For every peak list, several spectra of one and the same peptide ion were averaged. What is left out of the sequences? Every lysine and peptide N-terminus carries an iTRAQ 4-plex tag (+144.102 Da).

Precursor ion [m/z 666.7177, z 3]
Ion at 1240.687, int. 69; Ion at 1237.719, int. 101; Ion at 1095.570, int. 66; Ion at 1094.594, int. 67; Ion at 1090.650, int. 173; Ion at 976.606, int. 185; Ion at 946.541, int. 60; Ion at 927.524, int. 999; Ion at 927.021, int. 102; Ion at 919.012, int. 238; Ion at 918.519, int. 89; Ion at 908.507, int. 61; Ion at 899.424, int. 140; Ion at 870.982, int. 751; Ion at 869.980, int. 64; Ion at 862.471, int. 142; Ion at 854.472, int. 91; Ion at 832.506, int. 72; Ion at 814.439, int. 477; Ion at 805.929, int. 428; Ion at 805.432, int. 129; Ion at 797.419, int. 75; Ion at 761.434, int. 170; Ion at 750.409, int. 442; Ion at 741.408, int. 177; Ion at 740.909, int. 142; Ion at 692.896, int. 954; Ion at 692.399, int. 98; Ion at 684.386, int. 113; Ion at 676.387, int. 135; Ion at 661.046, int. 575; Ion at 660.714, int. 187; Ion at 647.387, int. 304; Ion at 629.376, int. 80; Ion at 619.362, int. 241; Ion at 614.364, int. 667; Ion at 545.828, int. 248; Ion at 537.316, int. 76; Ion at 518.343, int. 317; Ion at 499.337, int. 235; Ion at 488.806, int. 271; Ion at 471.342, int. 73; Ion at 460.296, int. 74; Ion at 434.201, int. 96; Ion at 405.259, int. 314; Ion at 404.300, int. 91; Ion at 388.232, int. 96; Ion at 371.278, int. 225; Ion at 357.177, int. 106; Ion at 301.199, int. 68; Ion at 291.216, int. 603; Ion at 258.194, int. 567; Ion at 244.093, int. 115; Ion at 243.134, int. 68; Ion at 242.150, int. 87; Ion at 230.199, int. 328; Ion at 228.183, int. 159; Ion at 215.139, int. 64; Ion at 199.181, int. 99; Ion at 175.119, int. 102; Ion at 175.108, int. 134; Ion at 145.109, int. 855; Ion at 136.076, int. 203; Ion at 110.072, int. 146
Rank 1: LLQDFFNGKELNK
Estimated confidence: almost certain
Modifications: only the fixed ones | Monoisotopic mass: 1997.1311 Da | Backbone bonds with an ion: 12 of 12 | Order not shown by the fragments: none
Interpreted peaks:
145.109,tag ion
215.139,int. EL-CO
230.199,a1
242.150,int. LQ
243.134,int. EL
244.093,int. QD
258.194,b1
291.216,y1
357.177,int. LQD
371.278,b2
388.232,y2-NH3
405.259,y2
460.296,y5 2+
471.342,a3
488.806,y6 2+
499.337,b3
518.343,y3
537.316,y7-NH3 2+
545.828,y7 2+
614.364,b4
619.362,y8 2+
629.376,y4-H2O
647.387,y4
660.714,parent-H2O 3+
661.046,parent-NH3 3+
676.387,b9 2+
684.386,y9-NH3 2+
692.896,y9 2+
740.909,b10 2+
741.408,y10-H2O 2+
750.409,y10 2+
761.434,b5
805.432,y11-H2O 2+
805.929,y11-NH3 2+
814.439,y11 2+
854.472,b12 2+
862.471,y12-NH3 2+
870.982,y12 2+
908.507,b6
976.606,y6
1090.650,y7
1237.719,y8

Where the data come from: Sample origin: Plasmodium falciparum. Fragmentation was carried out by HCD.